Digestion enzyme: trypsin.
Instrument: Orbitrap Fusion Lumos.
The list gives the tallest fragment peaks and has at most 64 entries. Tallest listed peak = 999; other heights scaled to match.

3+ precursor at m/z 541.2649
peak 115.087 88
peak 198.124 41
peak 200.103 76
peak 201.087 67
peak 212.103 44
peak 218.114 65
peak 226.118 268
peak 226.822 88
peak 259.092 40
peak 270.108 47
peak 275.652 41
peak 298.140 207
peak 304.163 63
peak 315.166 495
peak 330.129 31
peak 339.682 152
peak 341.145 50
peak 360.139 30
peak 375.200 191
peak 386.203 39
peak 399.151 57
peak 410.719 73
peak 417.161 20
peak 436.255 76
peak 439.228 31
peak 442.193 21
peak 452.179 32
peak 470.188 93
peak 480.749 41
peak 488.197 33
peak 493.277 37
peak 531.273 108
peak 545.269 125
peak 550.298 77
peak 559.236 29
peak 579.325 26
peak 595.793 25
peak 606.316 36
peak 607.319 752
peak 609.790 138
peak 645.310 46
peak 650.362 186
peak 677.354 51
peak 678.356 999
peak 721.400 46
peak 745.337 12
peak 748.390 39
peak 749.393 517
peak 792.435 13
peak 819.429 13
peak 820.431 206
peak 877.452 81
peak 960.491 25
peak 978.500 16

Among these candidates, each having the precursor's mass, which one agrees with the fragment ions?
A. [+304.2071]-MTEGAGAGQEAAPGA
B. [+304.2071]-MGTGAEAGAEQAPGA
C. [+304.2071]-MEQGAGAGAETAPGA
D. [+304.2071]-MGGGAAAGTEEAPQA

Candidate D: [+304.2071]-MGGGAAAGTEEAPQA.

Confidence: 99%
Explained peaks: y2+ +QA at 218.114, y3+ +P at 315.166, y4+ +A at 386.203, y7+ +TEE at 745.337, b1+ +[+304.2071]-M at 436.255, b2+ +G at 493.277, b3+ +G at 550.298, b4+ +G at 607.319, b5+ +A at 678.356, b6+ +A at 749.393, b7+ +A at 820.431, b8+ +G at 877.452, b9+ +T at 978.500, y2-H2O+ at 200.103, y2-NH3+ at 201.087, y3-NH3+ at 298.140, b9-H2O+ at 960.491, a4+ at 579.325, a5+ at 650.362, a6+ at 721.400, a7+ at 792.435, int(PQ-CO) at 198.124, int(PQ) at 226.118, int(EE) at 259.092, int(EEA) at 330.129, int(TEE) at 360.139, int(GTEE) at 417.161